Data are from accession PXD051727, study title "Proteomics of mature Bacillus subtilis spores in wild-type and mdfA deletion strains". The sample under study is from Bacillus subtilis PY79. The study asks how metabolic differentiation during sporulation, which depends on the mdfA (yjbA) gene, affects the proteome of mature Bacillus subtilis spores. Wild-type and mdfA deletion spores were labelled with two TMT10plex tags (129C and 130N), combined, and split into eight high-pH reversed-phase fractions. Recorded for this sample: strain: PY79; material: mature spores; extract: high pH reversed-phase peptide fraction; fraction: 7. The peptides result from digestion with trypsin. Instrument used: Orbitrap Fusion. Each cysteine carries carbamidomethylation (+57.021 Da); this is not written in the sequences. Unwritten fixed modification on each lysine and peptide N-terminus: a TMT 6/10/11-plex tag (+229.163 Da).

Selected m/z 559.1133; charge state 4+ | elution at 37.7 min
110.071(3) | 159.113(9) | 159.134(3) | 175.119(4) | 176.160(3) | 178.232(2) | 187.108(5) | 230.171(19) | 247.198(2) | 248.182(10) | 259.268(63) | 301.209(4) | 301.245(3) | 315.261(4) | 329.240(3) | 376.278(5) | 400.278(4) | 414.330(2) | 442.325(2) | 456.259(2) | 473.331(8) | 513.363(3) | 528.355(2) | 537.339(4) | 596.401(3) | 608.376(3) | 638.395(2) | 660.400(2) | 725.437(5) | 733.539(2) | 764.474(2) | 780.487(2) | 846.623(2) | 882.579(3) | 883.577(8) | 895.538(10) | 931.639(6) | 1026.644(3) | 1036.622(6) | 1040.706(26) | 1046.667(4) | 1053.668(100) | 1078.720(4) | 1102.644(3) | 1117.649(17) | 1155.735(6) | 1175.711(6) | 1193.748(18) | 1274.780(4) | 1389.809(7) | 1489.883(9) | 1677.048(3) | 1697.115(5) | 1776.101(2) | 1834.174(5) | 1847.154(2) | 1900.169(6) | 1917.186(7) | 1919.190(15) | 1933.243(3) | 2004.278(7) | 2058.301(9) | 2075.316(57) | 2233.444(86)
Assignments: immonium H = 110.071 | intact tag = 230.171 | b1 = 301.209 | y1 = 376.278 | b2 = 400.278 | b3 = 537.339 | b4 = 608.376 | y2 = 733.539 | y3 = 846.623 | y5 = 1040.706 | b6 = 1078.720 | y6 = 1155.735 | b7 = 1193.748 | y9 = 1697.115 | y10 = 1834.174 | y11 = 1933.243 | p = 2233.444
What it could be:
- AVHALKN[Deamidated]GHIKK (0.99)
Mods: deamidation on N7
Elemental formula: C91[13C]16H181N23[15N]4O23
Monoisotopic mass: 2232.4242 Da
Intensity explained: 31%
Bond coverage: 9 of 11
Source protein: PhoH-like protein (phoH, P46343)
Protein positions: 151-162
Organism: Bacillus subtilis
Measured neutral mass: 2232.424 Da
Stretches of unproven order: L5-K6, G8-H9